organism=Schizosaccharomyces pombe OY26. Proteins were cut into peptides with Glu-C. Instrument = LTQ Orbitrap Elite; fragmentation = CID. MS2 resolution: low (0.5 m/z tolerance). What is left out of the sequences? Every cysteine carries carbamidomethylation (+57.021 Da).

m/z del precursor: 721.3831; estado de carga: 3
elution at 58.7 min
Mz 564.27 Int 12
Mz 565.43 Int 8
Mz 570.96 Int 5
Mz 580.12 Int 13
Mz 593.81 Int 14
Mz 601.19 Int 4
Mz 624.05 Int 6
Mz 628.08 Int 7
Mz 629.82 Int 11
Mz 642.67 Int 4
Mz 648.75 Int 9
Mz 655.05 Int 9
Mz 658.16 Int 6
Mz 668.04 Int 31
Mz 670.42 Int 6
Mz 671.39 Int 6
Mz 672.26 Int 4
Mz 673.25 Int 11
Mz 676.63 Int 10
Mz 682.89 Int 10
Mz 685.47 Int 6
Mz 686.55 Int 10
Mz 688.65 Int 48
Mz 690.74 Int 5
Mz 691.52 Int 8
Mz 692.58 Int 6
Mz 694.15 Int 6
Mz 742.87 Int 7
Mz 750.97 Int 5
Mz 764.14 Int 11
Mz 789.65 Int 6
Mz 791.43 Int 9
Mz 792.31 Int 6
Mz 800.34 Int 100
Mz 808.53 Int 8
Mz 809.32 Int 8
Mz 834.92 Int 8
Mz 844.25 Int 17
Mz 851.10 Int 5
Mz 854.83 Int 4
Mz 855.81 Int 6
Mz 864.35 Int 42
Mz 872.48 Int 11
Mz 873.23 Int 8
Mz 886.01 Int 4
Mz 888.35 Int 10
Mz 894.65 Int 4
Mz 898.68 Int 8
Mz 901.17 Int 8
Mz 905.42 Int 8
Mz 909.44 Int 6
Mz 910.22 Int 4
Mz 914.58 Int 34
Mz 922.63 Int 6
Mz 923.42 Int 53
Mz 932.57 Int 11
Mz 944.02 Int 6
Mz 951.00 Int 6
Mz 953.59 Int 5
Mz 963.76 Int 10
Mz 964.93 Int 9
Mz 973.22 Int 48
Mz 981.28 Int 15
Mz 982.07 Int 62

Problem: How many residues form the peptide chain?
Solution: It has 21 residues.

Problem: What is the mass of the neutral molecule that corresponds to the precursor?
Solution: Taking the proton mass 1.00728 off the m/z and then multiplying by 3 gives 2161.127 Da.

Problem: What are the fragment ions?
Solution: 564.27: y5; 809.32: y15++; 580.12: b12++; 800.34: b16++; 864.35: b17++ +K; 629.82: b18+++ or y18-H2O+++

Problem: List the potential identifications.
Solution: SLGSNSGATRARIVIDKCGTV - near certain

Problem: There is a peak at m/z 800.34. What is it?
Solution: m/z 800.34 is due to b16++, that is, the first 16 residues (SLGSNSGATRARIVID), charge 2+.

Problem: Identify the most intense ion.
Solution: Assignment for m/z 800.34: b16++, i.e. the first 16 residues (SLGSNSGATRARIVID), charge 2+.

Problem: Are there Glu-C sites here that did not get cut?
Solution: Zero missed sites.